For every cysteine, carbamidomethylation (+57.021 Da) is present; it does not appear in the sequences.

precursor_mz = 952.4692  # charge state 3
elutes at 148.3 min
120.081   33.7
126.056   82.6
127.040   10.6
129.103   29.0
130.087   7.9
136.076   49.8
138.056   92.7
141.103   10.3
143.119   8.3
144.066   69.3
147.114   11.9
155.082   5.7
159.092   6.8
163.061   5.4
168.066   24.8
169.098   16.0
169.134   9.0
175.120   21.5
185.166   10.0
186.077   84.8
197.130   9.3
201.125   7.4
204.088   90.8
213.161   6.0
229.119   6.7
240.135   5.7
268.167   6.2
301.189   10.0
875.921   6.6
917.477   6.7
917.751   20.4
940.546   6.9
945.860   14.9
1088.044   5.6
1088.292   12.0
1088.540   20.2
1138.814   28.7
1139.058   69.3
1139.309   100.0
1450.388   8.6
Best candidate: IVNASEGLVVAYGYSENSDDIQNLER
Estimated confidence: 0.60
Next best: none of these 0.40
Observed mass: 2854.386 Da
Matched peaks:
120.081   33.7 "?"
126.056   82.6 "?"
127.040   10.6 "?"
129.103   29.0 "?"
130.087   7.9 "?"
136.076   49.8 "immonium Y"
138.056   92.7 "?"
141.103   10.3 "?"
143.119   8.3 "?"
144.066   69.3 "?"
147.114   11.9 "?"
155.082   5.7 "?"
159.092   6.8 "?"
163.061   5.4 "?"
168.066   24.8 "?"
169.098   16.0 "?"
169.134   9.0 "?"
175.120   21.5 "y1"
185.166   10.0 "a2"
186.077   84.8 "?"
197.130   9.3 "?"
201.125   7.4 "?"
204.088   90.8 "?"
213.161   6.0 "b2"
229.119   6.7 "?"
240.135   5.7 "?"
268.167   6.2 "?"
301.189   10.0 "?"
875.921   6.6 "?"
917.477   6.7 "?"
917.751   20.4 "?"
940.546   6.9 "?"
945.860   14.9 "?"
1088.044   5.6 "?"
1088.292   12.0 "?"
1088.540   20.2 "?"
1138.814   28.7 "?"
1139.058   69.3 "?"
1139.309   100.0 "?"
1450.388   8.6 "?"

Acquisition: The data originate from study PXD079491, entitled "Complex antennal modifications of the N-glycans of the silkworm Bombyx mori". The sample is from Bombyx mori. Experimental condition: extract: HILIC glycopeptide enrichment, trypsin in-solution digest. Cleaved with trypsin. MS/MS on Q Exactive HF, fragmentation by HCD.